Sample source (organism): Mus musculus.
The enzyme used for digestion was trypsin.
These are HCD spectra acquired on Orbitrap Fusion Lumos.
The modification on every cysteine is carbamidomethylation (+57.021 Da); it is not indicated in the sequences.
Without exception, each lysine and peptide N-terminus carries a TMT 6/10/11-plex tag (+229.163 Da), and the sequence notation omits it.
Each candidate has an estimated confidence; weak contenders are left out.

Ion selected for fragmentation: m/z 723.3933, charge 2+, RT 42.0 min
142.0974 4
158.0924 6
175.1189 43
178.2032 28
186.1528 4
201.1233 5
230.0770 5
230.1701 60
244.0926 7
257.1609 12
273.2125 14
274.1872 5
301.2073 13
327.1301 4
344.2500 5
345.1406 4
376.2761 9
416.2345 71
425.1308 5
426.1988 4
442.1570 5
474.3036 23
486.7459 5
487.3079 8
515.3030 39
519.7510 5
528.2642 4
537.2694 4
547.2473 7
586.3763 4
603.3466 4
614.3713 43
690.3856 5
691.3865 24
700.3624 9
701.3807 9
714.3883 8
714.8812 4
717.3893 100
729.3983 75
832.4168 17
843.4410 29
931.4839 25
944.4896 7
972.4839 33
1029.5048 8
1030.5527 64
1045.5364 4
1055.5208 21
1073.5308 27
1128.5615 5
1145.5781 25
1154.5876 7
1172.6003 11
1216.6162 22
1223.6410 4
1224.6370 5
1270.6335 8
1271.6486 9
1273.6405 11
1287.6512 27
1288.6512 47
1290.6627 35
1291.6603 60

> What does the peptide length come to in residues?
11 residues long.

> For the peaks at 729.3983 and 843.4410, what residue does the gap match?
A residue mass of 114.0429, that of asparagine (N), matches the observed gap of 114.0427.

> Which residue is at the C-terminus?
Arginine [R].

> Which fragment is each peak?
175.1189: y1 | 274.1872: y2 | 474.3036: y4 | 603.3466: y5 | 717.3893: y6 | 832.4168: y7 | 931.4839: y8 | 1030.5527: y9 | 1145.5781: y10 | 301.2073: b1 | 416.2345: b2 | 515.3030: b3 | 614.3713: b4 | 729.3983: b5 | 843.4410: b6 | 972.4839: b7 | 1073.5308: b8 | 1172.6003: b9 | 158.0924: y1-NH3 | 257.1609: y2-NH3 | 700.3624: y6-NH3 | 1128.5615: y10-NH3 | 1055.5208: b8-H2O | 1154.5876: b9-H2O | 273.2125: a1 | 487.3079: a3 | 586.3763: a4 | 944.4896: a7 | 1045.5364: a8 | 714.3883: p-H2O(2+) | 714.8812: p-NH3(2+) | 201.1233: internal TV | 230.0770: internal DN | 244.0926: internal NE | 327.1301: internal NET-H2O | 345.1406: internal NET | 230.1701: cleaved tag

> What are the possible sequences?
ADVVDNETVVR
P(correct): 0.99

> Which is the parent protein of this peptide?
Epithelial splicing regulatory protein 2 (Esrp2, Q8K0G8), residues 240 to 250.

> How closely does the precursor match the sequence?
We calculate m/z 723.3935, so the error is -0.3 ppm.

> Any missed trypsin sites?
No site was missed.